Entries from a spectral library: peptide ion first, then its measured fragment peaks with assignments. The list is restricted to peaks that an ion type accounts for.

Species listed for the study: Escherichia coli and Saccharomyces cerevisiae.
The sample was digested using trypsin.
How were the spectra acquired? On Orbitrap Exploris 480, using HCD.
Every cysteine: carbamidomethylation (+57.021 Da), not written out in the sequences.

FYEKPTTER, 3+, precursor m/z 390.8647
120.081 100 Imm-F
136.076 33 Imm-Y
175.119 7 y1
265.118 8 internal YE-CO
283.144 10 a2
293.113 4 internal YE
302.157 7 y5++
311.136 1 b2
357.200 2 y6-H2O++
357.695 2 y6-NH3++
366.205 9 y6++
405.211 3 y3
421.723 1 y7-H2O++
422.221 2 y7-NH3++
506.259 5 y4
512.260 4 y8++
585.301 4 y5-H2O
586.289 4 y5-NH3
603.310 64 y5
731.401 9 y6
860.447 2 y7
Estimated confidence: confident, 99%